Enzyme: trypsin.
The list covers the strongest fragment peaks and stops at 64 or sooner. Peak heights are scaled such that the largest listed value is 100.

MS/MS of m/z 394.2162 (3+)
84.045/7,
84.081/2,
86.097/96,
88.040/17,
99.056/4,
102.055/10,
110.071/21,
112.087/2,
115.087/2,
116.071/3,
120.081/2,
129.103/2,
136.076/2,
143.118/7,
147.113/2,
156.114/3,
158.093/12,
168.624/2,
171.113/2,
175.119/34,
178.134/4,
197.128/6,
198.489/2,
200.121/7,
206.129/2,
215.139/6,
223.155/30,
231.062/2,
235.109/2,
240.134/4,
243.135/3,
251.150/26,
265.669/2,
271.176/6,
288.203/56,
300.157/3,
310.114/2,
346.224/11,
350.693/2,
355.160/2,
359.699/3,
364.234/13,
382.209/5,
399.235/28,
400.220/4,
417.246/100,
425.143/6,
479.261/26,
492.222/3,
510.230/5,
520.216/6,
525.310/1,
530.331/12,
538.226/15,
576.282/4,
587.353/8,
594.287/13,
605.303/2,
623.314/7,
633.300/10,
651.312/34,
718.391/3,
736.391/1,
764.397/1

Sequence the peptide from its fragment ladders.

Precursor: m/z 394.2162; charge: 3+; neutral mass: 1179.627 Da.

y ladder (C-terminus first), start = water + proton (19.018):
y1 175.119: +156.101 = R
y2 288.203: +113.084 = L/I
y3 417.246: +129.043 = E
y4 530.331: +113.085 = L/I
y5 587.353: +57.022 = G
What remains between the final y ion and the whole peptide (MH+)? 593.28 = residues not identified by this step

b ions, from the N-terminus, starting at a proton (1.007):
b2 251.150: +250.143 = a gap, perhaps H + L/I
b3 364.234: +113.084 = L/I
b4 479.261: +115.027 = D
b5 594.287: +115.026 = D
b6 651.312: +57.025 = G
b7 764.397: +113.085 = L/I
Last b -> MH+ - H2O (whole peptide): 398.23 = residues not identified by this step

So far the sequence reads {250.143}LDDGLELR, with masses in place of the unread parts. I and L are not distinguished.

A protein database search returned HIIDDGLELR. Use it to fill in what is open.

250.143: HI, 250.143 by calculation
Peptide mass: 1179.625 Da (calculated).

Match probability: 99%
Fragment matches:
175.119	y1
288.203	y2
417.246	y3
530.331	y4
265.669	y4++
587.353	y5
251.150	b2
364.234	b3
479.261	b4
240.134	b4++
594.287	b5
651.312	b6
764.397	b7
158.093	y1-NH3
271.176	y2-NH3
399.235	y3-H2O
400.220	y3-NH3
200.121	y3-H2O++
346.224	b3-H2O
576.282	b5-H2O
633.300	b6-H2O
223.155	a2
623.314	a6
143.118	GL-CO internal
171.113	GL internal
215.139	LE-CO internal
231.062	DD internal
243.135	LE internal
300.157	GLE internal
84.045	immonium E-H2O
86.097	immonium L/I
88.040	immonium D
102.055	immonium E
110.071	immonium H
112.087	immonium R-NH3